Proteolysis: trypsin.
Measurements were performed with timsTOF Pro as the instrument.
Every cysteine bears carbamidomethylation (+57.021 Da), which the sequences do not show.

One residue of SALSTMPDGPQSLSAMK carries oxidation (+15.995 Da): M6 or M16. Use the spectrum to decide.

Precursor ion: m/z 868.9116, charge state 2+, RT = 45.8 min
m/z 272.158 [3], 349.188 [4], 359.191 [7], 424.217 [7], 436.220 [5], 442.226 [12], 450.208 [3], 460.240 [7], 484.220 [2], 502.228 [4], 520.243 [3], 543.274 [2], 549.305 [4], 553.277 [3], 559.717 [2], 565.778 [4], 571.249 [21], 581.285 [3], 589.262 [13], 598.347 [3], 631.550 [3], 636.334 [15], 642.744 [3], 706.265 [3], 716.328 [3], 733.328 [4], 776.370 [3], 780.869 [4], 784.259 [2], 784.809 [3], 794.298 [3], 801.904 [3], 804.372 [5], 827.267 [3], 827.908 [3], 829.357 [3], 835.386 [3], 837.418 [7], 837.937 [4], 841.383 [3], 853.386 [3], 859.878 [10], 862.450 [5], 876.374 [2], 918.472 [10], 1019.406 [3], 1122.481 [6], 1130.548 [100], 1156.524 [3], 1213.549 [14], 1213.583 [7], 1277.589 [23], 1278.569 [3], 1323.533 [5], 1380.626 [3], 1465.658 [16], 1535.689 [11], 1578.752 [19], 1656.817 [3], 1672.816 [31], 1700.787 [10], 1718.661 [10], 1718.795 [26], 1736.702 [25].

Supporting ion data: y6 at 636.334, y9 at 918.472 and y11 at 1130.548. Fit: M6, not M16. It is on M6, making the peptide SALSTM(ox)PDGPQSLSAMK.

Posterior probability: 99%
Ions assigned:
349.188: y3
436.220: y4
549.305: y5
636.334: y6
918.472: y9
1130.548: y11
565.778: y11++
1277.589: y12
1465.658: y14
733.328: y14++
1578.752: y15
272.158: b3
359.191: b4
460.240: b5
876.374: b9
1213.583: y12-CH4SO
780.869: y15-H2O++
442.226: b5-H2O
543.274: b6-CH4SO
589.262: b6-H2O